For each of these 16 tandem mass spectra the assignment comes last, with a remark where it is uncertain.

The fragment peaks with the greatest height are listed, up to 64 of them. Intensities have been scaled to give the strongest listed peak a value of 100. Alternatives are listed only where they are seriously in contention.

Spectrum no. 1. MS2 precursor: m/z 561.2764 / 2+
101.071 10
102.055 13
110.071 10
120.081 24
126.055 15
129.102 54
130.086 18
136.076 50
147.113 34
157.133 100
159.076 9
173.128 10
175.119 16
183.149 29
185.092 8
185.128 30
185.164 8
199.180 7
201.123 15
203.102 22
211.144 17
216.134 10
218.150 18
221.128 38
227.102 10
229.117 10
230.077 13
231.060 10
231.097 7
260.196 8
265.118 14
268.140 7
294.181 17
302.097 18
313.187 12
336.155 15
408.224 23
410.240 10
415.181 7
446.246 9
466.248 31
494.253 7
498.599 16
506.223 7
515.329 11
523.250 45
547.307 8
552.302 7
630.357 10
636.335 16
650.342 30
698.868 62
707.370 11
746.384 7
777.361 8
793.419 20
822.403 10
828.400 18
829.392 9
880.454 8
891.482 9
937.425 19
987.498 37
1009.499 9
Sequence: ALDDAIN(deam)NFK
Assignment confidence: probable, 95%
Runners-up: ALDDAINN(deam)FK, outside chance, 5%
Measured neutral mass: 1120.538 Da; Order not fixed by the main ion series: A1-L2
Interpreted peaks, taking the likeliest candidate:
147.113 → y1
294.181 → y2
408.224 → y3
523.250 → y4
636.335 → y5
707.370 → y6
822.403 → y7
937.425 → y8
185.128 → b2
415.181 → b4
129.102 → y1-18
130.086 → y1-17
506.223 → y4-17
157.133 → a2
302.097 → internal-DDA
120.081 → imm(F)

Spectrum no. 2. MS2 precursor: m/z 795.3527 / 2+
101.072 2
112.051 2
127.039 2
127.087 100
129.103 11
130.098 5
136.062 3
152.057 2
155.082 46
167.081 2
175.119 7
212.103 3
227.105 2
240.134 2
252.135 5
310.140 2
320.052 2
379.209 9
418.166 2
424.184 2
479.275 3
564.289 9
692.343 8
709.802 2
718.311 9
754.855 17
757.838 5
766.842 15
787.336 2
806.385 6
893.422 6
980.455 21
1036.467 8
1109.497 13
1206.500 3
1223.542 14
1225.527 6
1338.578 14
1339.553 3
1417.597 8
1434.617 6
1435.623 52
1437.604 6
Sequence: GPPN(deam)NESSNQGQGFR
Assignment confidence: secure, 98%
Measured neutral mass: 1588.691 Da; Order not fixed by the main ion series: G11-Q12, G13-F14
Interpreted peaks:
175.119 → y1
379.209 → y3
564.289 → y5
692.343 → y6
806.385 → y7
893.422 → y8
980.455 → y9
1109.497 → y10
1223.542 → y11
1338.578 → y12
1435.623 → y13
718.311 → y13^2+
766.842 → y14^2+
155.082 → b2
252.135 → b3
709.802 → y13-17^2+
757.838 → y14-18^2+
127.087 → a2
310.140 → internal-PPN(deam)
424.184 → internal-PPN(deam)N
101.072 → imm(Q)

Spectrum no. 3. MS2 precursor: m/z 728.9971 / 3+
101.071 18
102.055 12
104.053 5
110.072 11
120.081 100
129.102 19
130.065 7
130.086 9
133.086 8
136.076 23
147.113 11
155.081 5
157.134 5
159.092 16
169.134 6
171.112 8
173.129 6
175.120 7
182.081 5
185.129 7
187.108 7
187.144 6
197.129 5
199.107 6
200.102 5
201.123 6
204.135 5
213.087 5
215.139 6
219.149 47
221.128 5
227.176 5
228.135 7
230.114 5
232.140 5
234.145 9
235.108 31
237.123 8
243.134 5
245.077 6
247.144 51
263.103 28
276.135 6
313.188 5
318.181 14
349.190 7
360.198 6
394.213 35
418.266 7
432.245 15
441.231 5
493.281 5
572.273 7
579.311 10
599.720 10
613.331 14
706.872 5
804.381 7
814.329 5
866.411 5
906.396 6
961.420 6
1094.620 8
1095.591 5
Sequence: VFQALMETFDDATDFPTSK with a sodium ion in place of a proton (+21.982 Da) (unlocalised)
Assignment confidence: uncertain, 40%
Measured neutral mass: 2183.969 Da
Interpreted peaks:
147.113 → y1
234.145 → y2
432.245 → y4
579.311 → y5
247.144 → b2
129.102 → y1-18
130.086 → y1-17
219.149 → a2
313.188 → internal-QAL
101.071 → imm(Q)
102.055 → imm(E)
104.053 → imm(M)
120.081 → imm(F)

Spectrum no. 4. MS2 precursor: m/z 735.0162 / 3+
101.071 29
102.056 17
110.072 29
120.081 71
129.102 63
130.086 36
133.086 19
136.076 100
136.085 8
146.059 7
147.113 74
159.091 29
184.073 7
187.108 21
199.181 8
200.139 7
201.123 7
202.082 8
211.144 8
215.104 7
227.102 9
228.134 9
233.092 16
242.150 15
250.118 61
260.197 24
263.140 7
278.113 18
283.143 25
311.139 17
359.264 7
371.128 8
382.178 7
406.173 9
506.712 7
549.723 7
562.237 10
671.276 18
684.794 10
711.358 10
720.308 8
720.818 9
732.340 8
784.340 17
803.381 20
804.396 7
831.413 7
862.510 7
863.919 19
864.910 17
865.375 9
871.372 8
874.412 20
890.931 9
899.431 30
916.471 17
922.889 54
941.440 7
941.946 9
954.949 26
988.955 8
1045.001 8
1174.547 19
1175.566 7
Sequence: NYQAPEWLTAEFLQDVLK, carrying a calcium ion in place of two protons (+37.947 Da) at an undetermined site
Assignment confidence: uncertain, 40%
Measured neutral mass: 2202.027 Da
Interpreted peaks:
147.113 → y1
260.197 → y2
359.264 → y3
862.510 → y7
863.919 → y14^2+
899.431 → y15^2+
1045.001 → y17^2+
278.113 → b2
406.173 → b3
129.102 → y1-18
130.086 → y1-17
890.931 → y15-17^2+
954.949 → y16-17^2+
250.118 → a2
187.108 → internal-DV-28
215.104 → internal-DV
242.150 → internal-LQ
101.071 → imm(Q)
102.056 → imm(E)
120.081 → imm(F)
136.076 → imm(Y)
159.091 → imm(W)

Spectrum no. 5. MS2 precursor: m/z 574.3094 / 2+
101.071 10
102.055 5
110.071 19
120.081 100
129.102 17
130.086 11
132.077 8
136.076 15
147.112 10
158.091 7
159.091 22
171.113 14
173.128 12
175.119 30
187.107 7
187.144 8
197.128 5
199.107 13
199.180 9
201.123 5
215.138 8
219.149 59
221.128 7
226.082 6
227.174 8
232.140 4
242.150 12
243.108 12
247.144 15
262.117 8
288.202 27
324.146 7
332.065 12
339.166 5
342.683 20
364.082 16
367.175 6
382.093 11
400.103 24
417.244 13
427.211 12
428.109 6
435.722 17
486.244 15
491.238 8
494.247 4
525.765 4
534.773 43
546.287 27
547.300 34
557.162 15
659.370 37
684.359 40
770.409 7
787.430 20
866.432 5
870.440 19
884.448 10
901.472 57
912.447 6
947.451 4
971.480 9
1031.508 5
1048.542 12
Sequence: VFNQLEEIR
Assignment confidence: secure, 99%
Measured neutral mass: 1146.604 Da; Specificity: one end was not made by the enzyme; Order not fixed by the main ion series: none
Interpreted peaks:
175.119 → y1
288.202 → y2
417.244 → y3
546.287 → y4
659.370 → y5
787.430 → y6
901.472 → y7
1048.542 → y8
247.144 → b2
158.091 → y1-17
770.409 → y6-17
884.448 → y7-17
1031.508 → y8-17
219.149 → a2
242.150 → internal-QL
243.108 → internal-NQ
262.117 → internal-FN
101.071 → imm(Q)
102.055 → imm(E)
120.081 → imm(F)

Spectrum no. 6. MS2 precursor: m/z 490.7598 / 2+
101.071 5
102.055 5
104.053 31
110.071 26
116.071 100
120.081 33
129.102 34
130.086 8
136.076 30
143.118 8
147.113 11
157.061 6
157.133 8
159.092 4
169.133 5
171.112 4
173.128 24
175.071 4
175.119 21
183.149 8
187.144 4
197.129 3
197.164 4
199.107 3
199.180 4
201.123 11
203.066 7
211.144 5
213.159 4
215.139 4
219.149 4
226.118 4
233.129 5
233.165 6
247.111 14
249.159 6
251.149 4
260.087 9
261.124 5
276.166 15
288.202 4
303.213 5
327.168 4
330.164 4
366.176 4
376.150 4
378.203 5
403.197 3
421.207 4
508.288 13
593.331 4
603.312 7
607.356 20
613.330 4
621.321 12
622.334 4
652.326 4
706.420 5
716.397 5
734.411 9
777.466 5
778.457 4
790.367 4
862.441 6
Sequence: KYETVIMP
Assignment confidence: probable, 95%
Measured neutral mass: 979.505 Da; Specificity: one end was not made by the enzyme; Order not fixed by the main ion series: K1-E3, T4-V5
Interpreted peaks:
116.071 → y1
247.111 → y2
421.207 → b3
621.321 → b5
734.411 → b6
403.197 → b3-18
603.312 → b5-18
716.397 → b6-18
593.331 → a5
330.164 → internal-ETV
102.055 → imm(E)
104.053 → imm(M)
136.076 → imm(Y)

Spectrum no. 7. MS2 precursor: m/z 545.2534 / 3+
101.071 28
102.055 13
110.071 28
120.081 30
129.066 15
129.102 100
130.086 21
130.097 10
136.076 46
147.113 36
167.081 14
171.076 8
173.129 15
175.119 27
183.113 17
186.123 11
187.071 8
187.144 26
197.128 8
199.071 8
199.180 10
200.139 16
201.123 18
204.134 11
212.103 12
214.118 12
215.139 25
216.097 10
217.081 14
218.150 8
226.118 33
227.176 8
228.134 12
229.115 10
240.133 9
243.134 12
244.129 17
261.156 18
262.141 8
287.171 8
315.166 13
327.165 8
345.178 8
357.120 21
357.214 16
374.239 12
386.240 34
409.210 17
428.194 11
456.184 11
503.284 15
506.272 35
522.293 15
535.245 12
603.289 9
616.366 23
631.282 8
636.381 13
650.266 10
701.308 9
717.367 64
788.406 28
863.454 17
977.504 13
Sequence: TN(deam)GVDDDKAPNPFSR
Assignment confidence: probable, 90%
Measured neutral mass: 1632.738 Da; Order not fixed by the main ion series: T1-N2, G3-K8, P10-N11, P12-S14
Interpreted peaks:
175.119 → y1
506.272 → y4
717.367 → y6
788.406 → y7
217.081 → b2
603.289 → y5-17
199.071 → b2-18
120.081 → imm(F)

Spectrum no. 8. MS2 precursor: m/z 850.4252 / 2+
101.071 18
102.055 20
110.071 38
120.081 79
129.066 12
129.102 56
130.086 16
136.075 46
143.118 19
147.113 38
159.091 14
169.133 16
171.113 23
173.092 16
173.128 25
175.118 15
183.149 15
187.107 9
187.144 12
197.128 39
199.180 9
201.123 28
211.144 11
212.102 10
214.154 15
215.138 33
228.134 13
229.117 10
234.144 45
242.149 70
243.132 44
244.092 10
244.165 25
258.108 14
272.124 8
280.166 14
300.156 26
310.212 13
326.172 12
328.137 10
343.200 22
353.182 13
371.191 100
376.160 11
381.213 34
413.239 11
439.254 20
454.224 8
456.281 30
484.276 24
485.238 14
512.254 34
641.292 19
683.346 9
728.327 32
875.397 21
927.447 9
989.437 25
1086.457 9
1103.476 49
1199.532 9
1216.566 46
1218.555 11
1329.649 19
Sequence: AGIEILNNFSEMFSK
Assignment confidence: secure, 99%
Measured neutral mass: 1698.836 Da; Specificity: one end was not made by the enzyme; Order not fixed by the main ion series: A1-G2
Interpreted peaks:
147.113 → y1
234.144 → y2
381.213 → y3
512.254 → y4
641.292 → y5
728.327 → y6
875.397 → y7
989.437 → y8
1103.476 → y9
1216.566 → y10
1329.649 → y11
129.066 → b2
242.149 → b3
371.191 → b4
484.276 → b5
129.102 → y1-18
130.086 → y1-17
1086.457 → y9-17
1199.532 → y10-17
353.182 → b4-18
101.071 → a2
214.154 → a3
343.200 → a4
456.281 → a5
143.118 → internal-GI-28
171.113 → internal-GI
215.138 → internal-IE-28
228.134 → internal-LN
243.132 → internal-IE
300.156 → internal-GIE
376.160 → internal-NNF
413.239 → internal-GIEI
102.055 → imm(E)
120.081 → imm(F)

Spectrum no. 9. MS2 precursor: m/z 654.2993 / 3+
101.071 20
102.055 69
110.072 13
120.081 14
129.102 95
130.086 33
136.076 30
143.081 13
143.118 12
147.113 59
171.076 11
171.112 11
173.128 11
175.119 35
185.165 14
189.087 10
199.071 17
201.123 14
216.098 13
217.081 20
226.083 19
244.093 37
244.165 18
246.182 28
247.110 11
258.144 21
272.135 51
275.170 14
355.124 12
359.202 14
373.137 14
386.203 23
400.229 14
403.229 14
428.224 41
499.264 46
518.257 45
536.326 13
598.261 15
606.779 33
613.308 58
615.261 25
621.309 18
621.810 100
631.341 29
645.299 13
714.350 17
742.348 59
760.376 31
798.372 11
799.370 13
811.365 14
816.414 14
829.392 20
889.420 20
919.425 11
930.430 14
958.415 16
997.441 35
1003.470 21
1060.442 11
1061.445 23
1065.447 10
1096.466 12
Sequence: RN(deam)GVANESENEEIDQQK
Assignment confidence: probable, 90%
Measured neutral mass: 1959.876 Da; Order not fixed by the main ion series: R1-N2, G3-V4
Interpreted peaks:
147.113 → y1
275.170 → y2
403.229 → y3
518.257 → y4
631.341 → y5
760.376 → y6
889.420 → y7
1003.470 → y8
272.135 → b2
428.224 → b4
499.264 → b5
613.308 → b6
742.348 → b7
829.392 → b8
958.415 → b9
129.102 → y1-18
130.086 → y1-17
258.144 → y2-17
386.203 → y3-17
811.365 → b8-18
400.229 → a4
714.350 → a7
930.430 → a9
355.124 → internal-ENE-18
373.137 → internal-ENE
101.071 → imm(Q)
102.055 → imm(E)

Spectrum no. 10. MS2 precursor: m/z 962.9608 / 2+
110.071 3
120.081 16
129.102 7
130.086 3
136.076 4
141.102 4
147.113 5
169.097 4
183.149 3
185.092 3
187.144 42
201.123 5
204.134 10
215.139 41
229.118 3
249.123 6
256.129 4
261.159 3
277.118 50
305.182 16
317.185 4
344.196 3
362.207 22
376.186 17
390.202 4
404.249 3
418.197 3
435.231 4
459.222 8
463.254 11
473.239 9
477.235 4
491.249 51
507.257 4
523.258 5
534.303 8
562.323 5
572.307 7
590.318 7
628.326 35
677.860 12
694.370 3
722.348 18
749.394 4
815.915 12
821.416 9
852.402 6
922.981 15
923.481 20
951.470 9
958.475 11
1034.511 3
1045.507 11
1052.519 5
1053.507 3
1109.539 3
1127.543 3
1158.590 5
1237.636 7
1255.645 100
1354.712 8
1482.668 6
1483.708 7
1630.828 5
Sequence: not identified
Measured neutral mass: 1923.907 Da

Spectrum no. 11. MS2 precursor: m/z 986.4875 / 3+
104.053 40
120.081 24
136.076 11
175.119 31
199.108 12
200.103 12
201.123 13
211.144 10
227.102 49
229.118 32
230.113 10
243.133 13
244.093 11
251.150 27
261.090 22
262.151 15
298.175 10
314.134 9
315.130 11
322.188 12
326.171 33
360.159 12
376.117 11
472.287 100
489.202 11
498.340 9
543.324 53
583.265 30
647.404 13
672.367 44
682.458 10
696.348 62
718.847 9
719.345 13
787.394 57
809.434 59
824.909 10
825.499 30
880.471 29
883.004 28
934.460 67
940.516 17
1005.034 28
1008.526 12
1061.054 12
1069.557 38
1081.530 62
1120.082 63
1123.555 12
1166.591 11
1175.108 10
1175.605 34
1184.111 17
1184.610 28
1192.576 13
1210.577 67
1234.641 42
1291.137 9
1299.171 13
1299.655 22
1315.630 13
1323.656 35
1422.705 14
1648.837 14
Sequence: LDMETQTEEDDLNEIRNEVLAPLLR via the M+1 peak
Assignment confidence: probable, 90%
Measured neutral mass: 2956.441 Da (M+1 peak); Order not fixed by the main ion series: L1-D2, D11-E14, I15-V19, L20-A21, P22-L24
Interpreted peaks:
175.119 → y1
498.340 → y4
682.458 → y6
647.404 → y11^2+
883.004 → y15^2+
940.516 → y16^2+
1005.034 → y17^2+
1069.557 → y18^2+
1120.082 → y19^2+
1184.111 → y20^2+
1234.641 → y21^2+
229.118 → b2
360.159 → b3
489.202 → b4
1061.054 → y18-17^2+
1175.108 → y20-18^2+
1175.605 → y20-17^2+
201.123 → a2
376.117 → internal-DME
104.053 → imm(M)
1184.610 → y20^2+ isotope

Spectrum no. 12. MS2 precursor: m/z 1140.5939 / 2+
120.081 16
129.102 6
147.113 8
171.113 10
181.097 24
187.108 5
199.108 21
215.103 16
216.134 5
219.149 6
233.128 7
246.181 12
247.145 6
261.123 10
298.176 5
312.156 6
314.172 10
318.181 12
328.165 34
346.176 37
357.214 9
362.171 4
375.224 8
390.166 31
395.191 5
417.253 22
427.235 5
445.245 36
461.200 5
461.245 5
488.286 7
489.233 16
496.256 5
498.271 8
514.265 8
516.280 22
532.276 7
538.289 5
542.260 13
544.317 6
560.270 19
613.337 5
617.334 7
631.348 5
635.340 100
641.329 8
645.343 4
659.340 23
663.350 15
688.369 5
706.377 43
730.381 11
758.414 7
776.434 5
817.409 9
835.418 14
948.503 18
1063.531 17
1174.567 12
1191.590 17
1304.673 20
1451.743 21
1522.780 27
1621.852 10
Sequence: VDVPTFVAFLQDLEAPYEVK
Assignment confidence: secure, 99%
Measured neutral mass: 2279.173 Da; Order not fixed by the main ion series: V1-D2, P4-F6
Interpreted peaks:
147.113 → y1
246.181 → y2
375.224 → y3
538.289 → y4
635.340 → y5
706.377 → y6
835.418 → y7
948.503 → y8
1063.531 → y9
1191.590 → y10
1304.673 → y11
1451.743 → y12
1522.780 → y13
1621.852 → y14
215.103 → b2
314.172 → b3
659.340 → b6
758.414 → b7
129.102 → y1-18
357.214 → y3-18
617.334 → y5-18
688.369 → y6-18
817.409 → y7-18
1174.567 → y10-17
641.329 → b6-18
187.108 → a2
631.348 → a6
171.113 → internal-VA
181.097 → internal-PT-18
199.108 → internal-PT
219.149 → internal-FV-28
233.128 → internal-PY-28
247.145 → internal-FV
261.123 → internal-PY
298.176 → internal-VPT
312.156 → internal-DVP
318.181 → internal-FVA
328.165 → internal-PTF-18
346.176 → internal-PTF
390.166 → internal-PYE
445.245 → internal-VPTF
461.200 → internal-EAPY
489.233 → internal-PYEV
516.280 → internal-PTFVA
663.350 → internal-PTFVAF
120.081 → imm(F)

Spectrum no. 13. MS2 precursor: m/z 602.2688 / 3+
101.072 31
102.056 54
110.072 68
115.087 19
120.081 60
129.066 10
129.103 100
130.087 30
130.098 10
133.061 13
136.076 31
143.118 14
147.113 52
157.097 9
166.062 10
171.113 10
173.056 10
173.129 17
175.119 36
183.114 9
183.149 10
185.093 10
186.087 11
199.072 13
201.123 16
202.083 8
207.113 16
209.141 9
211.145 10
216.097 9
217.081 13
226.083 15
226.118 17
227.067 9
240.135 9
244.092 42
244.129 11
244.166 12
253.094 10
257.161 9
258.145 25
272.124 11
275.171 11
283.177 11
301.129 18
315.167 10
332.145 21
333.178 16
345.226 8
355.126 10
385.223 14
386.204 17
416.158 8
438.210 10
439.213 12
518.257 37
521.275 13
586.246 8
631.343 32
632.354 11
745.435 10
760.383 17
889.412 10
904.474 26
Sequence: N(deam)GVANESENEEIDQQK
Assignment confidence: secure, 98%
Measured neutral mass: 1803.785 Da; Order not fixed by the main ion series: N1-G2, A4-E6, S7-E10, D13-Q14
Interpreted peaks:
147.113 → y1
275.171 → y2
518.257 → y4
631.343 → y5
760.383 → y6
173.056 → b2
272.124 → b3
586.246 → b6
129.103 → y1-18
130.087 → y1-17
257.161 → y2-18
258.145 → y2-17
386.204 → y3-17
244.129 → a3
101.072 → imm(Q)
102.056 → imm(E)

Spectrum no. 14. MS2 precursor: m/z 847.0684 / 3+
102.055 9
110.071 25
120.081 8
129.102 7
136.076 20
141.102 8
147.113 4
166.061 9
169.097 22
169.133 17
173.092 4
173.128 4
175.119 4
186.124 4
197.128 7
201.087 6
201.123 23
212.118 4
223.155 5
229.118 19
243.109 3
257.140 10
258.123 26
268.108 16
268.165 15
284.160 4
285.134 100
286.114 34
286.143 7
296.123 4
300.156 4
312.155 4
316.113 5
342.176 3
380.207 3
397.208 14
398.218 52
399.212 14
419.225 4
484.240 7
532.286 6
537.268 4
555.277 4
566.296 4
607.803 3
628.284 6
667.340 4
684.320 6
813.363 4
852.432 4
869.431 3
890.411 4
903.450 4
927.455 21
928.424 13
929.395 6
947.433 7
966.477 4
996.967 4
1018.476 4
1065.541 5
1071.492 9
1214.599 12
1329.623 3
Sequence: FHIPAVESAEEDPVDKFHQNVM
Assignment confidence: probable, 90%
Measured neutral mass: 2538.183 Da; Specificity: one end was not made by the enzyme; Order not fixed by the main ion series: F1-H2, P4-E11, P13-V14, K16-F17, H18-M22
Interpreted peaks:
628.284 → y5
903.450 → y7
1018.476 → y8
1214.599 → y10
607.803 → y10^2+
1329.623 → y11
1071.492 → y19^2+
285.134 → b2
398.218 → b3
929.395 → y16-17^2+
380.207 → b3-18
257.140 → a2
268.165 → internal-PAV
300.156 → internal-AVE
312.155 → internal-DPV
342.176 → internal-QNV
397.208 → internal-PAVE
484.240 → internal-PAVES
555.277 → internal-PAVESA
102.055 → imm(E)
110.071 → imm(H)
120.081 → imm(F)

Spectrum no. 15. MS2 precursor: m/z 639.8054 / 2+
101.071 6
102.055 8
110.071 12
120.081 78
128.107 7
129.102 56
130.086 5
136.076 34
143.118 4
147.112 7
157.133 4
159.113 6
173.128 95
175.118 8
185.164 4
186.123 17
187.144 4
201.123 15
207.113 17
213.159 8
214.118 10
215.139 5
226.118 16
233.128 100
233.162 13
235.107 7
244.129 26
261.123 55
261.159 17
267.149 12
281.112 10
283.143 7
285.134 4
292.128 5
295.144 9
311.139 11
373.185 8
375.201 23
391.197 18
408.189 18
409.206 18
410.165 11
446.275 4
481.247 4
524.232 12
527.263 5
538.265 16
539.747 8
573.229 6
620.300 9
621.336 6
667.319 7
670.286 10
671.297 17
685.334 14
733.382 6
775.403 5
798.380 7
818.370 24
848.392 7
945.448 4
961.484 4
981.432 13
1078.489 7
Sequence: SIPYFFDKFD
Assignment confidence: secure, 99%
Measured neutral mass: 1277.596 Da; Specificity: one end was not made by the enzyme; Order not fixed by the main ion series: S1-I2, F9-D10
Interpreted peaks:
281.112 → y2
409.206 → y3
524.232 → y4
671.297 → y5
818.370 → y6
981.432 → y7
1078.489 → y8
539.747 → y8^2+
201.123 → b2
391.197 → y3-18
173.128 → a2
408.189 → internal-PYF
538.265 → internal-FFDK
573.229 → internal-YFFD
670.286 → internal-PYFFD
798.380 → internal-PYFFDK
120.081 → imm(F)
136.076 → imm(Y)

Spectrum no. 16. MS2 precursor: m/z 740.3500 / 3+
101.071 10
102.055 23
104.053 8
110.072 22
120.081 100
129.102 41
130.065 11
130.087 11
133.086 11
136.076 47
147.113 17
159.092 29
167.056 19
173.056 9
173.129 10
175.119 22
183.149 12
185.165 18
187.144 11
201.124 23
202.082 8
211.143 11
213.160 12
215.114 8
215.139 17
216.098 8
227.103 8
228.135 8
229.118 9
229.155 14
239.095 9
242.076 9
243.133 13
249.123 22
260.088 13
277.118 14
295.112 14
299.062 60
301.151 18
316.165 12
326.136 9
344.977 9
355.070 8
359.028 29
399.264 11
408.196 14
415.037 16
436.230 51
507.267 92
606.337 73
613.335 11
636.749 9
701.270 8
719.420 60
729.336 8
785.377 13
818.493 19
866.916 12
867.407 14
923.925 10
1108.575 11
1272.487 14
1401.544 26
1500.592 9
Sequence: DGSLNYIEENDEVLVAGFGR and a sodium ion in place of a proton (+21.982 Da), position not fixed by the fragments
Assignment confidence: probable, 90%
Measured neutral mass: 2218.028 Da
Interpreted peaks:
175.119 → y1
436.230 → y4
507.267 → y5
606.337 → y6
719.420 → y7
818.493 → y8
785.377 → y14^2+
866.916 → y15^2+
923.925 → y16^2+
173.056 → b2
260.088 → b3
1401.544 → b12
215.114 → y2-17
242.076 → b3-18
173.129 → internal-SL-28
185.165 → internal-VL-28
201.124 → internal-SL
213.160 → internal-VL
228.135 → internal-LN
229.118 → internal-EV
102.055 → imm(E)
120.081 → imm(F)
136.076 → imm(Y)

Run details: Sample from Drosophila melanogaster. Proteolysis: trypsin. Spectra were acquired by HCD fragmentation; the instrument was Q Exactive.